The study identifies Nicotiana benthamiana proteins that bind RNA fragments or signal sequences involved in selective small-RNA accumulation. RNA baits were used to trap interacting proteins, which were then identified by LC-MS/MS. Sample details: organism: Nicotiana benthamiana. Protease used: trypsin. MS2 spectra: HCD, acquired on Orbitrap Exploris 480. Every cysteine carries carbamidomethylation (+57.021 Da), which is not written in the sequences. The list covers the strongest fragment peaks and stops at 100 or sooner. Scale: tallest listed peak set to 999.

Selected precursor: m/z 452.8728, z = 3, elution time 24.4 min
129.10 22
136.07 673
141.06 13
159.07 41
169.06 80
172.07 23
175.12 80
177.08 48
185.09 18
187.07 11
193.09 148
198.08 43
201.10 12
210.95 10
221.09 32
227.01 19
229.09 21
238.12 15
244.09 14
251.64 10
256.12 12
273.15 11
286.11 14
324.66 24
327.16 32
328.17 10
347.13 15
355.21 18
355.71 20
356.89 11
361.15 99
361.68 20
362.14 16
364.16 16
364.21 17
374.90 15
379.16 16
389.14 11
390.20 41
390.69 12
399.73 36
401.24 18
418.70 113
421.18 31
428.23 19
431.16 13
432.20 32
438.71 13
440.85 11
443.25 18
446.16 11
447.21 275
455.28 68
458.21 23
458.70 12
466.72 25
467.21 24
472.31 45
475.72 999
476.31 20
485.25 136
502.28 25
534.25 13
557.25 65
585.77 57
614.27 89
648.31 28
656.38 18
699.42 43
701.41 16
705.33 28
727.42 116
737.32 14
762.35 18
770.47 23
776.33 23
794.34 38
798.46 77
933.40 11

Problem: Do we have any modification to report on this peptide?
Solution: No modification to report.

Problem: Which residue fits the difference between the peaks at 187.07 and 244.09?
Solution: gap=57.02; residue=glycine (G); residue mass=57.02

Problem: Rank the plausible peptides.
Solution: EGGYGGGGGYGGGRR (prob. 99%)

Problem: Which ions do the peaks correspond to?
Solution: imm. Y (136.07); a2+ (159.07); b2-H2O+ (169.06); int GGG (172.07); y1+ (175.12); b2+ (187.07); int GY-CO (193.09); int GY (221.09); int GGGG (229.09); b3+ (244.09); y5++ (251.64); y6-NH3++ (324.66); int GGGR (328.17); y7++ (361.68); b4-H2O+ (389.14); y8++ (390.20); y9++ (418.70); y4-NH3+ (428.23); y10-NH3++ (438.71); b5-H2O+ (446.16); y10++ (447.21); y11-NH3++ (467.21); y11++ (475.72); y5-NH3+ (485.25); y5+ (502.28); y12++ (557.25); y13++ (585.77); y14++ (614.27); y6-NH3+ (648.31); y7-NH3+ (705.33); y8-NH3+ (762.35)

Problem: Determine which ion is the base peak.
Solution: The peak at m/z 475.72 belongs to y11++, i.e. the last 11 residues (GGGGGYGGGRR), charge 2+.

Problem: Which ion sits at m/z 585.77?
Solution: m/z: 585.77 | Ion: y13++ | Description: the last 13 residues (GYGGGGGYGGGRR), charge 2+